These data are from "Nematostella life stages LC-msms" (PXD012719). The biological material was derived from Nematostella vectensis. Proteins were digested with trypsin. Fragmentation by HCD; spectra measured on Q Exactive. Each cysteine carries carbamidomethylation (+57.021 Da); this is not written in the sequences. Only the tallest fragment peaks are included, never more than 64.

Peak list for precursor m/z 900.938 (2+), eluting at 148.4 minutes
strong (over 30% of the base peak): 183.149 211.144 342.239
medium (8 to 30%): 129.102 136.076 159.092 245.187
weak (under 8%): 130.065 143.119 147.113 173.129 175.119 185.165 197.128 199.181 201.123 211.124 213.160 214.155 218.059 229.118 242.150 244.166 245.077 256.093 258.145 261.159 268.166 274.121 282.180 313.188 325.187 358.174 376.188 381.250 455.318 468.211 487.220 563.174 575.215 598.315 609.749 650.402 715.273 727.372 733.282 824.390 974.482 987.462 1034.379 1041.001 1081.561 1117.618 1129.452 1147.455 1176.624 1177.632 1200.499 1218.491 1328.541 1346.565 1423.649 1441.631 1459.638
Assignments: 245.187 is y2; 342.239 is y3; 455.318 is y4; 563.174 is b5; 733.282 is b7; 1034.379 is b10; 1147.455 is b11; 1218.491 is b12; 1346.565 is b14; 1459.638 is b15; 256.093 is b3-18; 715.273 is b7-18; 1129.452 is b11-18; 1200.499 is b12-18; 1328.541 is b14-18; 1441.631 is b15-18; 242.150 is internal-GLA; 268.166 is internal-GLP; 313.188 is internal-GLAA; 381.250 is internal-GLPL
Candidates: {"GTDECGIEDGLAAGLPLL": 0.90}
PTMs: only the fixed ones; Molecular formula: C76H125N19O29S; Theoretical neutral mass: 1799.8611 Da; Intensity explained: 39%; Backbone bonds with an ion: 8 of 17; Protein's organism: Nematostella vectensis